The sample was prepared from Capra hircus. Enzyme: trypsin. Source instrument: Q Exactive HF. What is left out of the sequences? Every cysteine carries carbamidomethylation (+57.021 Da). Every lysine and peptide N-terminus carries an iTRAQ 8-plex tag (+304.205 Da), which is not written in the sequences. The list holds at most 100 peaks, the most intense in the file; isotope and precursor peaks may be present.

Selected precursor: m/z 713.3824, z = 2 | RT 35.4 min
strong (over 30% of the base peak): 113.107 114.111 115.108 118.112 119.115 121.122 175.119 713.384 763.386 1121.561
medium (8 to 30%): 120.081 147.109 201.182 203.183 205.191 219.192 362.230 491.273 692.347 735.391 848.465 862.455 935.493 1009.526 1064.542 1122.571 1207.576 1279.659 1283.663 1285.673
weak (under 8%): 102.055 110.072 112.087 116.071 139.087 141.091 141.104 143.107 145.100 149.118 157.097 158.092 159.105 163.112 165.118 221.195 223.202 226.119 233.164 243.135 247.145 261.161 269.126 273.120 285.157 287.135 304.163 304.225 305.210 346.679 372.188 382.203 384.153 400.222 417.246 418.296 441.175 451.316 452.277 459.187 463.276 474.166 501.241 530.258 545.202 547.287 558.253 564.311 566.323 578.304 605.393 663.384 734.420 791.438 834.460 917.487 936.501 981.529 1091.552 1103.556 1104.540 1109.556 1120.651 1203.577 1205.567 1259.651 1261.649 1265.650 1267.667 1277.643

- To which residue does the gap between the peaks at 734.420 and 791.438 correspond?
  Gap: 57.018 | Match: glycine (G) | Residue mass: 57.021

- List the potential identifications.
  GESGGAVFLER
Match confidence: very strong, 99%

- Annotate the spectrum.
  175.119 (y1) | 304.163 (y2) | 417.246 (y3) | 564.311 (y4) | 663.384 (y5) | 734.420 (y6) | 791.438 (y7) | 848.465 (y8) | 935.493 (y9) | 1064.542 (y10) | 362.230 (b1) | 491.273 (b2) | 578.304 (b3) | 692.347 (b5) | 763.386 (b6) | 862.455 (b7) | 1009.526 (b8) | 158.092 (y1-NH3) | 287.135 (y2-NH3) | 400.222 (y3-NH3) | 547.287 (y4-NH3) | 917.487 (y9-H2O) | 463.276 (a2) | 735.391 (a6) | 834.460 (a7) | 981.529 (a8) | 713.384 (parent(2+)) | 273.120 (internal SGGA) | 285.157 (internal GGAV) | 102.055 (Imm-E) | 112.087 (Imm-R-NH3) | 305.210 (intact tag) | 113.107 (reporter ion) | 114.111 (reporter ion) | 115.108 (reporter ion) | 118.112 (reporter ion) | 119.115 (reporter ion) | 121.122 (reporter ion) | 936.501 (y9 iso1)